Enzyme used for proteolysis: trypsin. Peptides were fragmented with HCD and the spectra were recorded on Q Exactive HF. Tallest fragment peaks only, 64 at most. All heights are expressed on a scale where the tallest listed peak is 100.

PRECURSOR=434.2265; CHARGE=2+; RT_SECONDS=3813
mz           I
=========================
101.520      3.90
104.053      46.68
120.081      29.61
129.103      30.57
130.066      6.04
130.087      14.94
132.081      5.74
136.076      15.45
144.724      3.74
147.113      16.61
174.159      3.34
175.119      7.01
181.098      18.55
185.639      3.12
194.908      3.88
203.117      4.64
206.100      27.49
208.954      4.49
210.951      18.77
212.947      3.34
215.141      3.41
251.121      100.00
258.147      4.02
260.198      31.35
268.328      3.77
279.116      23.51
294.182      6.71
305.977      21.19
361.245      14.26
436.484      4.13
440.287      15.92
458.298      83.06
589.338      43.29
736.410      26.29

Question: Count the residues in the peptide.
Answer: 7 residues.

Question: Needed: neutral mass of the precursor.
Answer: Take the m/z, subtract 1.00728, multiply what remains by 2, and you get 866.438 Da.

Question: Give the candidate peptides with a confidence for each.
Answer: MFMPTLK
Certainty: high

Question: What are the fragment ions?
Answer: 104.05 is immonium M, 120.08 is immonium F, 129.10 is y1-H2O, 130.09 is y1-NH3, 147.11 is y1, 215.14 is int TL, 251.12 is a2, 260.20 is y2, 279.12 is b2, 361.25 is y3, 440.29 is y4-H2O, 458.30 is y4, 589.34 is y5, 736.41 is y6

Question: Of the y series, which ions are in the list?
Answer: y1, y2, y3, y4, y5 and y6.

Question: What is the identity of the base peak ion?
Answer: The peak at m/z 251.121 is a2: the first 2 residues (MF), charge 1+, minus CO.

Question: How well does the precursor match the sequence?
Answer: The theoretical value, m/z 434.2270, yields a relative error of -1.1 ppm.

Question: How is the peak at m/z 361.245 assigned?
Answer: It is y3 at m/z 361.245: the last 3 residues (TLK), charge 1+.